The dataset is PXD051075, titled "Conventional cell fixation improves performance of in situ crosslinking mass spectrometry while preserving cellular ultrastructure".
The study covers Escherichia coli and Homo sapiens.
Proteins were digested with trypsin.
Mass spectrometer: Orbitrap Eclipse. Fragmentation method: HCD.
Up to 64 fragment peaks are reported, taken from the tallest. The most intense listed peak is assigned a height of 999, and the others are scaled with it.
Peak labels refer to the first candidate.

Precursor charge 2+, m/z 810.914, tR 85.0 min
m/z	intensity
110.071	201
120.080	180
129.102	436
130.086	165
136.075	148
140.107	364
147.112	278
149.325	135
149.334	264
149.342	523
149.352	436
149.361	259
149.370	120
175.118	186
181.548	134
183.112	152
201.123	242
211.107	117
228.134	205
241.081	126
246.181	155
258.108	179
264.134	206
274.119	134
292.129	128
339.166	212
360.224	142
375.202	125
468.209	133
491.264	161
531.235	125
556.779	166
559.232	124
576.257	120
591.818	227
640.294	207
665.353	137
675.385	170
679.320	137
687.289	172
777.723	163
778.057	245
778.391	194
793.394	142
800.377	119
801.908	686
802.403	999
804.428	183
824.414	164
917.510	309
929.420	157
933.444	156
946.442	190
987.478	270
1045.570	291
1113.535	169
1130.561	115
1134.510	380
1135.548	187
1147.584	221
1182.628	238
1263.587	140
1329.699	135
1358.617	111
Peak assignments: 147.112 [y1]; 246.181 [y2]; 360.224 [y3]; 491.264 [y4]; 675.385 [y5]; 804.428 [y6]; 917.510 [y7]; 1045.570 [y8]; 1182.628 [y9]; 591.818 [y9++]; 1329.699 [y10]; 665.353 [y10++]; 292.129 [b2]; 576.257 [b4]; 946.442 [b7]; 1130.561 [b8]; 129.102 [y1-H2O]; 130.086 [y1-NH3]; 274.119 [b2-H2O]; 559.232 [b4-NH3]; 687.289 [b5-NH3]; 800.377 [b6-NH3]; 929.420 [b7-NH3]; 1113.535 [b8-NH3]; 556.779 [b8-H2O++]; 1358.617 [b10-NH3]; 679.320 [b10-H2O++]; 264.134 [a2]; 801.908 [precursor-H2O++]; 802.403 [precursor-NH3++]; 110.071 [Imm-H]; 120.080 [Imm-F]; 136.075 [Imm-Y]
Likeliest peptide: QYFHQLEK[+56.0262]MNVK
Posterior probability: 90%
Modified residues: propionylation on K8
Molecular formula: C74H113N19O20S
Calculated monoisotopic mass: 1619.8130 Da
Matched intensity: 53%
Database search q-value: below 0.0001
Source protein: Leucine-rich PPR motif-containing protein, mitochondrial (LRPPRC, P42704)